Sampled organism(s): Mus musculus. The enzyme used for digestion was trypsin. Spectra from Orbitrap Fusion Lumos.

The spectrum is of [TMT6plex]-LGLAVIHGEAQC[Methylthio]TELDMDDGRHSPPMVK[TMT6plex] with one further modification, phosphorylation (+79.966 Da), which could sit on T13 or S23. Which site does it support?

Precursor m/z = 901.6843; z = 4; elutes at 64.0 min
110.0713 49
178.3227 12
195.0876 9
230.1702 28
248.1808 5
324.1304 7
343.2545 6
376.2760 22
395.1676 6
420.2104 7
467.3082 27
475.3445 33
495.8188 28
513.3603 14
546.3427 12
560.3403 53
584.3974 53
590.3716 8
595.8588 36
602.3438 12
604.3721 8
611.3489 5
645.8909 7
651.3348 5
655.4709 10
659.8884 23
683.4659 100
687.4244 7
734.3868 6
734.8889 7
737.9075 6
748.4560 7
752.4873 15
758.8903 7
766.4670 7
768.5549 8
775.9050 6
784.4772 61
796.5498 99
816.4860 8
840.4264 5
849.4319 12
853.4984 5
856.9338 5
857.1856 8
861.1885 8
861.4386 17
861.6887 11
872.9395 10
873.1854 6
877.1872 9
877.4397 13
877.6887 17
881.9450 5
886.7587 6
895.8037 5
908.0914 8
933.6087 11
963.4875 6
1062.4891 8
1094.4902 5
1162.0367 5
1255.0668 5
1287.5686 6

The ions b14²⁺ at 849.4319 and b16²⁺ at 963.4875 fit S23 and not T13. The modification resides on S23; written in full, [TMT6plex]-LGLAVIHGEAQC[Methylthio]TELDMDDGRHS[Phospho]PPMVK[TMT6plex].

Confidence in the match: strong, 90%
Other possibilities: [TMT6plex]-LGLAVIHGEAQC[Methylthio]T[Phospho]ELDMDDGRHSPPMVK[TMT6plex] (very weak, 10%)
Identified fragments for the leading candidate:
mz,ion
110.0713,H immonium
195.0876,internal-HG
230.1702,cleaved tag
324.1304,internal-HGE
343.2545,b1
376.2760,y1
395.1676,internal-HGEA
467.3082,b7²⁺
475.3445,y2
495.8188,b8²⁺
513.3603,b3
560.3403,b9²⁺
584.3974,b4
595.8588,b10²⁺
655.4709,a5
659.8884,b11²⁺
683.4659,b5
734.3868,b12²⁺
734.8889,b12²⁺ isotope
768.5549,a6
775.9050,b13-H2O²⁺
796.5498,b6
840.4264,b14-H2O²⁺
849.4319,b14²⁺
877.1872,precursor-H3PO4⁴⁺
877.4397,precursor-H3PO4⁴⁺ isotope
877.6887,precursor-H3PO4⁴⁺ 2nd isotope
933.6087,b7
963.4875,b16²⁺
1094.4902,y17-H3PO4²⁺